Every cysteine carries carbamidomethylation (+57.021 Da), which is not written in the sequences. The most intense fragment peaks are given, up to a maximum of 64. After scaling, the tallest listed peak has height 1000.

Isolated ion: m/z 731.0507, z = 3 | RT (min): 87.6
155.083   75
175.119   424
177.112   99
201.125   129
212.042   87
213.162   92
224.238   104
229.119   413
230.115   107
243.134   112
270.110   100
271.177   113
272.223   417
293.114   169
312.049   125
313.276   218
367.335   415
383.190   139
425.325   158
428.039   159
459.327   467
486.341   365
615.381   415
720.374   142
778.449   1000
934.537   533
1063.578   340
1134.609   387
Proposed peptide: LNLDTASTQLAEGVYEVVLR
Certainty: probable, 90%
Modified residues: none; Elemental formula: C96H159N25O33; Precursor mass error: -10.5 ppm; Matched intensity: 61%; Backbone bonds with an ion: 7 of 19; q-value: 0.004; Neutral mass: 2190.130 Da; Stretches of unproven order: L1-L10, G13-V14, V17-L19
Interpreted peaks:
175.119 y(1)
486.341 y(4)
615.381 y(5)
778.449 y(6)
934.537 y(8)
1063.578 y(9)
1134.609 y(10)
271.177 y(2)-NH3
201.125 internal-LD-CO
213.162 internal-VL
229.119 internal-LD
230.115 internal-TQ
293.114 internal-YE

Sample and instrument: Organism: Klebsiella pneumoniae. Sample details: extract: phosphopeptide enrichment. The enzyme used for digestion was trypsin. Acquisition was done on TripleTOF 5600.